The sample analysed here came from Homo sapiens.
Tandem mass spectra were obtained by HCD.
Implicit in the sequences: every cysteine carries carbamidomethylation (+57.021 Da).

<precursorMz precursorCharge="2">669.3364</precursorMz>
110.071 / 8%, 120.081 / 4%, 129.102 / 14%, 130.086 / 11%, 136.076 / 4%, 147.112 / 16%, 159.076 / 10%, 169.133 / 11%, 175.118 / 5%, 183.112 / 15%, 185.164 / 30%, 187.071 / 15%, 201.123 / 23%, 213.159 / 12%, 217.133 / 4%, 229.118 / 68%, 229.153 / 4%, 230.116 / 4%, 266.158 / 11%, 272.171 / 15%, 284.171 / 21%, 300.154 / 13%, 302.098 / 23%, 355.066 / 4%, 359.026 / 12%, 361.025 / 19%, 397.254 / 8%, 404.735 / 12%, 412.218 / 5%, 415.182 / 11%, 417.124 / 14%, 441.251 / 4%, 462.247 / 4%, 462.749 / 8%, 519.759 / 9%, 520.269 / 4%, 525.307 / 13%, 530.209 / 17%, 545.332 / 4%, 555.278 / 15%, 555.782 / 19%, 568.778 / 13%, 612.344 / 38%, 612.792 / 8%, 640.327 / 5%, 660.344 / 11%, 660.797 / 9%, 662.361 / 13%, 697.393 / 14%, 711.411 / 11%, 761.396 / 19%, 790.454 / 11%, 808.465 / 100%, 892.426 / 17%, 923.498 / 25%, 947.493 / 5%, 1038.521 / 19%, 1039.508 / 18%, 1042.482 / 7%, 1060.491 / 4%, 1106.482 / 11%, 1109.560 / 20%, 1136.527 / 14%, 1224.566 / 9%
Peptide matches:
  LDADDPVSQLHK | 99%
Calculated mass: 1336.6623 Da | Protein: Recombining binding protein suppressor of hairless (RBPJ, Q06330) | Protein's organism: Homo sapiens | Order taken from the database: none
Fragment matches: 110.07 [immonium H], 129.10 [y1-H2O], 130.09 [y1-NH3], 147.11 [y1], 159.08 [int DA-CO], 187.07 [int DA], 201.12 [a2], 229.12 [b2], 266.16 [y2-H2O], 284.17 [y2], 300.15 [b3], 302.10 [int DAD], 397.25 [y3], 404.74 [y7(2+)], 412.22 [int PVSQ], 415.18 [b4], 417.12 [int DADD], 462.25 [y8(2+)], 519.76 [y9(2+)], 525.31 [y4], 530.21 [b5], 555.28 [y10(2+)], 555.78 [y10(2+)+i], 612.34 [y5], 612.79 [y11(2+)], 660.34 [p-H2O(2+)], 662.36 [int PVSQLH], 711.41 [y6], 790.45 [y7-H2O], 808.47 [y7], 923.50 [y8], 1038.52 [y9], 1109.56 [y10], 1224.57 [y11]